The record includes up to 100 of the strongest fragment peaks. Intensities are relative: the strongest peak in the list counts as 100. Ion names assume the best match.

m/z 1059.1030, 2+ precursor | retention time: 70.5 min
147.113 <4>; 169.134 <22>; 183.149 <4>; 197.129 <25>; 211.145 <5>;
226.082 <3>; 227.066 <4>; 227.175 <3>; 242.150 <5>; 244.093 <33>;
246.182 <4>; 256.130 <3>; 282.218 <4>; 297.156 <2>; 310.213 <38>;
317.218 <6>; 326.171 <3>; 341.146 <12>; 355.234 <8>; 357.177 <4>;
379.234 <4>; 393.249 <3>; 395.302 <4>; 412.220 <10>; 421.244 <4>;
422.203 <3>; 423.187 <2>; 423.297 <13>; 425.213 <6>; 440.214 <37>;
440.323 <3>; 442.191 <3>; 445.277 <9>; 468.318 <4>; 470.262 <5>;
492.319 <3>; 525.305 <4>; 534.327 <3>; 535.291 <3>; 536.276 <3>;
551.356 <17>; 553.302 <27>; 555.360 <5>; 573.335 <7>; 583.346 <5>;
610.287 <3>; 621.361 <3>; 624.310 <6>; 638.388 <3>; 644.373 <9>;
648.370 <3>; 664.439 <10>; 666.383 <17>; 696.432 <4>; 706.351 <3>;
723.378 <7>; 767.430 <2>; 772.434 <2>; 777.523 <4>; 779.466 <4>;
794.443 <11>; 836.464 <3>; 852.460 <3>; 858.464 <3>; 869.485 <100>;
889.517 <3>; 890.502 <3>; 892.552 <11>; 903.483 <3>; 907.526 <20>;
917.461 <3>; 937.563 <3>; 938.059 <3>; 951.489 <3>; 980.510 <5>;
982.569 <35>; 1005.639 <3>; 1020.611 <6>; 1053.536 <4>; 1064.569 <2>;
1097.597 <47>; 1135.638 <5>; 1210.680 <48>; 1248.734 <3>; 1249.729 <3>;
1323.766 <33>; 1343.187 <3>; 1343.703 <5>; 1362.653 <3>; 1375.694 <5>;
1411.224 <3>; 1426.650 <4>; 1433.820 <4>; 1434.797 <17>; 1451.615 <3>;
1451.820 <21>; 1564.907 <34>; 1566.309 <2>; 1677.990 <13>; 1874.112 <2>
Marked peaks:
- 147.113: y1
- 246.182: y2
- 317.218: y3
- 445.277: y4
- 573.335: y5
- 644.373: y6
- 772.434: y7
- 869.485: y8
- 982.569: y9
- 1097.597: y10
- 1210.680: y11
- 1323.766: y12
- 1451.820: y13
- 1564.907: y14
- 1677.990: y15
- 1874.112: y17
- 937.563: y17++
- 244.093: b2
- 341.146: b3
- 440.214: b4
- 553.302: b5
- 666.383: b6
- 794.443: b7
- 907.526: b8
- 1020.611: b9
- 1135.638: b10
- 852.460: y8-NH3
- 1433.820: y13-H2O
- 1434.797: y13-NH3
- 226.082: b2-H2O
- 227.066: b2-NH3
- 422.203: b4-H2O
- 423.187: b4-NH3
- 535.291: b5-H2O
- 536.276: b5-NH3
- 648.370: b6-H2O
- 889.517: b8-H2O
- 890.502: b8-NH3
- 412.220: a4
- 525.305: a5
- 638.388: a6
- 169.134: int PV-CO
- 183.149: int LP-CO
- 197.129: int PV
- 211.145: int LP
- 227.175: int IL
- 242.150: int LQ
- 297.156: int PQA
- 310.213: int PVI
- 326.171: int DLP
- 355.234: int ILQ
- 423.297: int PVIL
- 425.213: int PQAQ
- 468.318: int ILQL
- 470.262: int QLLD
- 551.356: int PVILQ
- 624.310: int PQAQQA
- 664.439: int PVILQL
- 938.059: y17++ M+1
Top candidate: DQPVILQLLDLPQAQQAVK
Reliability: 99%
Modifications: none
Precursor mass error: +1.1 ppm
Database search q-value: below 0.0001
Source protein: Malate dehydrogenase (mdh, Q0K8F5)
Protein positions: 34-52
Precursor neutral mass: 2116.191 Da
Order not shown by the fragments: D1-Q2

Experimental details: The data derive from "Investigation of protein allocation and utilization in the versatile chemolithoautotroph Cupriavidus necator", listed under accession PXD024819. The sample derives from Cupriavidus necator H16. The sample: strain: H16 (DSM 428); genome: GCA_000009285.2; material: whole cells; setting: chemostat steady state; medium: minimal medium, ammonium limitation (fructose carbon source); dilution rate: 0.25 per hour. Digestion: trypsin. Run on Q Exactive HF, fragmented with HCD.